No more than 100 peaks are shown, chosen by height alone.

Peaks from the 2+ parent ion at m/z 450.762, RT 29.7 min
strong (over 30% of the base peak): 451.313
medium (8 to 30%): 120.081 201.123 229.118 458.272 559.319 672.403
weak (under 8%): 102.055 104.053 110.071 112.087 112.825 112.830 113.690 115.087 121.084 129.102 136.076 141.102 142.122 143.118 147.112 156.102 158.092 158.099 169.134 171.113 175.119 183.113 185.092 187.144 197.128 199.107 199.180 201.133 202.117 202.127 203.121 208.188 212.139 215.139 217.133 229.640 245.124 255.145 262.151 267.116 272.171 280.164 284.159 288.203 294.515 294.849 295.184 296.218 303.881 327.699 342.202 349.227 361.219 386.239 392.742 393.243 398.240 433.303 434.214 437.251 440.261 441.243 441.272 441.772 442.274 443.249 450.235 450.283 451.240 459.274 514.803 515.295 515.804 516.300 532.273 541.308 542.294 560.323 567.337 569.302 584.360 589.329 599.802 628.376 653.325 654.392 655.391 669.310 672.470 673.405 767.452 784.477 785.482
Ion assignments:
y1+ +R 175.119
y2+ +S 262.151
y3+ +V 361.219
y4+ +P 458.272
y4++ 229.640
y5+ +T 559.319
y5++ 280.164
y6+ +L 672.403
b2+ +DL 229.118
b3+ +L 342.202
b4+ +T 443.249
y1-NH3+ 158.092
y2-NH3+ 245.124
y4-H2O+ 440.261
y4-NH3+ 441.243
y5-H2O+ 541.308
y5-NH3+ 542.294
y6-H2O+ 654.392
y6-H2O++ 327.699
a2+ 201.123
int. PV-CO 169.134
int. TP-CO 171.113
int. LT-CO 187.144
int. PV 197.128
int. TP 199.107
int. LT 215.139
int. PVS 284.159
imm(R-NH3) 112.087
a2+ iso1 202.127
y4+ iso1 459.274
y5+ iso1 560.323
y6-H2O+ iso1 655.391
y6+ iso1 673.405
Candidate: DLLTPVSR, confident
PTMs: none; Molecular formula: C39H69N11O13; Monoisotopic mass: 899.5076 Da; Bonds covered: 6 of 7; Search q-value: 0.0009; Organism: Homo sapiens; Neutral mass: 899.509 Da

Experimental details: This sample is of Homo sapiens origin. Sample details: material: right atrium biopsy; clinical group: mitral valve regurgitation; fraction: 7. Digestion: trypsin. Data were collected with HCD fragmentation on Q Exactive.